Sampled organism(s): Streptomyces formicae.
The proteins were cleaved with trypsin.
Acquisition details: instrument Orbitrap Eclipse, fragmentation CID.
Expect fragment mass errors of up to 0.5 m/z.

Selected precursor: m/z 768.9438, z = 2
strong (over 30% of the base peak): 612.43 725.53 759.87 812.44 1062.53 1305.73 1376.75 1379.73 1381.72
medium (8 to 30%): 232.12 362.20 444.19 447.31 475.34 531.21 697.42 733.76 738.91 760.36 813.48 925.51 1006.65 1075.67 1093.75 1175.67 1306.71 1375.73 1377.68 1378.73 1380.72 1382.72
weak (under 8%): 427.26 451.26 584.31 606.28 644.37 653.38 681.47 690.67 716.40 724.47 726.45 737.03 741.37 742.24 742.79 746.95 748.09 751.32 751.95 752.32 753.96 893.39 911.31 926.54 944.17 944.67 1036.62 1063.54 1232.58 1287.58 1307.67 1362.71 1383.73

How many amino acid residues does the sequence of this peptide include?
12 residues in total.

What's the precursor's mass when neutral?
The calculation (m/z − 1.00728) × 2 returns 1535.873 Da.

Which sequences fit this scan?
(tmtpro)-GIHLPALSPDGR
Conf.: secure

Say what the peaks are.
ion	m/z
y2+	232.12
b1+	362.20
y4-NH3+	427.26
y4+	444.19
a2+	447.31
b2+	475.34
y5+	531.21
a3+	584.31
b3+	612.43
y6+	644.37
b10++	653.38
a4+ or y7-H2O+	697.42
b4+	725.53
b4+ isotope	726.45
parent-H2O++	759.87
y8+	812.44
y8+ isotope	813.48
y9+	925.51
y9+ isotope	926.54
b7+	1006.65
y10+	1062.53
y10+ isotope	1063.54
b8-H2O+	1075.67
b8+	1093.75
y11+	1175.67
b10+	1305.73
b10+ isotope	1306.71
b11+	1362.71